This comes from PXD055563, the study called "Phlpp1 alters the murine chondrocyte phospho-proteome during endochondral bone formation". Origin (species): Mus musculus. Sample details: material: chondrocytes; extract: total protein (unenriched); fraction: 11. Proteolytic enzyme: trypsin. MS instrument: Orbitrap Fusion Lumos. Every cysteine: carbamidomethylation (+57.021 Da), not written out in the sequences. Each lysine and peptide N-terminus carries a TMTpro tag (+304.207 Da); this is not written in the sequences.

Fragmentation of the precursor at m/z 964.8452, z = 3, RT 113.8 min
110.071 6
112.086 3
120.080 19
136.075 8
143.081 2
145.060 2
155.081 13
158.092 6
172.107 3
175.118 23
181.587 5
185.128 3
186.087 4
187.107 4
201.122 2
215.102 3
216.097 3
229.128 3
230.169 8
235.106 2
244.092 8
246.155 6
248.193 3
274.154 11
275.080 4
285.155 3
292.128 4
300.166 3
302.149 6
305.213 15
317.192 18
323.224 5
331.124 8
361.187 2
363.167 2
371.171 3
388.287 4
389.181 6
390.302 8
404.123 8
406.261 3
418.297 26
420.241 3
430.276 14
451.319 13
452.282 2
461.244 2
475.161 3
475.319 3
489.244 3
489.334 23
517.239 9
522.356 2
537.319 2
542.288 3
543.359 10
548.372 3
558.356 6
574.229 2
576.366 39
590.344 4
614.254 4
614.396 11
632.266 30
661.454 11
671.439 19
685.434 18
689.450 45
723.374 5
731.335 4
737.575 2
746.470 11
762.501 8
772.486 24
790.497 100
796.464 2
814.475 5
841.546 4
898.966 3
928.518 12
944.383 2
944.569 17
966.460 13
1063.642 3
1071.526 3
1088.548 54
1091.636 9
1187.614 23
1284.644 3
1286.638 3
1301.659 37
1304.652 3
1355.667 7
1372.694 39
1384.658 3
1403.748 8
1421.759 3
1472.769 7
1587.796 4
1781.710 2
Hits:
- LASLTPGFSGADVANVCNEAALIAAR	99%
Modifications: only the fixed ones | Elemental formula: C119[13C]7H207N33[15N]2O40S | Explained intensity: 81% | Bonds covered: 21 of 25 | Protein match: Mitochondrial inner membrane m-AAA protease component AFG3L2 (Afg3l2, Q8JZQ2) | Location: 508-533 | Organism: Mus musculus | Observed mass: 2891.514 Da
Identified fragments: 175.118 [y1] | 246.155 [y2] | 317.192 [y3] | 430.276 [y4] | 543.359 [y5] | 614.396 [y6] | 685.434 [y7] | 814.475 [y8] | 928.518 [y9] | 1088.548 [y10] | 1187.614 [y11] | 1301.659 [y12] | 1372.694 [y13] | 418.297 [b1] | 489.334 [b2] | 576.366 [b3] | 689.450 [b4] | 790.497 [b5] | 944.569 [b7] | 1091.636 [b8] | 1421.759 [b12] | 158.092 [y1-NH3] | 229.128 [y2-NH3] | 300.166 [y3-NH3] | 796.464 [y8-H2O] | 1071.526 [y10-NH3] | 1355.667 [y13-NH3] | 966.460 [y19-NH3²⁺] | 558.356 [b3-H2O] | 671.439 [b4-H2O] | 772.486 [b5-H2O] | 1403.748 [b12-H2O] | 390.302 [a1] | 548.372 [a3] | 661.454 [a4] | 762.501 [a5] | 1063.642 [a8] | 143.081 [int AA] | 145.060 [int SG] | 155.081 [int PG] | 185.128 [int AL] | 186.087 [int AN] | 187.107 [int DV-CO] | 201.122 [int SL] | 215.102 [int DV] | 216.097 [int SGA] | 235.106 [int FS] | 244.092 [int NE] | 275.080 [int CN] | 285.155 [int VAN] | 292.128 [int GFS] | 302.149 [int PGF] | 331.124 [int SGAD] | 363.167 [int FSGA] | 389.181 [int PGFS] | 404.123 [int CNE] | 475.161 [int CNEA] | 517.239 [int PGFSGA] | 112.086 [immonium R-NH3] | 120.080 [immonium F] | 305.213 [tag ion]